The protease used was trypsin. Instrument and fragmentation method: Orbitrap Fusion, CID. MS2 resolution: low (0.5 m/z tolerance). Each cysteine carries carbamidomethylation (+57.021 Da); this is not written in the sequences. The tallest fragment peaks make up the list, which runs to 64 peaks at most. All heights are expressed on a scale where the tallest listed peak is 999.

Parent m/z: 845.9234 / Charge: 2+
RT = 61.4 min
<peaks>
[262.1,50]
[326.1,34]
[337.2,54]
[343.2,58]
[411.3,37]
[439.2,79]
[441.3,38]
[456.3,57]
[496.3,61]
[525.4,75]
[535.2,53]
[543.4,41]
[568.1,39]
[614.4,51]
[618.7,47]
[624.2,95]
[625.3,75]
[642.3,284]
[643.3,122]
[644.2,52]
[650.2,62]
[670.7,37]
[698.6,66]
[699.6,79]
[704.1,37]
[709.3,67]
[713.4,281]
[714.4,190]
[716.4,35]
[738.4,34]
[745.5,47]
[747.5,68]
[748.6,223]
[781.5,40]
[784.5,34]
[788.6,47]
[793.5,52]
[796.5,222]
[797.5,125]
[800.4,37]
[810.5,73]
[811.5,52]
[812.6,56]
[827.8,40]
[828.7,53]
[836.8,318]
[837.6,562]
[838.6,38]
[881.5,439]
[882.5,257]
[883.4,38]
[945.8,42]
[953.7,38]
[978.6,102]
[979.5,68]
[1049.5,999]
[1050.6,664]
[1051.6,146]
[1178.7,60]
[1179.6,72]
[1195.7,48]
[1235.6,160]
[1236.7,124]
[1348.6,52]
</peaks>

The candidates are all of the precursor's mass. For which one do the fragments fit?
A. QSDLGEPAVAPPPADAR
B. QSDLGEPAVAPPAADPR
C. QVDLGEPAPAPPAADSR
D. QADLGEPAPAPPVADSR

Which one? C, QVDLGEPAPAPPAADSR.

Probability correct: 99%
Fragment annotation:
ion	m/z
y2	262.1
b3-NH3	326.1
b3	343.2
b4-NH3	439.2
y9(2+)	441.3
b4	456.3
b5-NH3	496.3
y11(2+)	525.4
a6	614.4
b6-H2O	624.2
b6	642.3
b6+i	643.3
y7	713.4
y8	784.5
b8-NH3	793.5
b8	810.5
precursor-H2O(2+)	836.8
y9	881.5
y9+i	882.5
b10	978.6
b10+i	979.5
y11	1049.5
y11+i	1050.6
y12	1178.7
y13	1235.6
y13+i	1236.7
y14	1348.6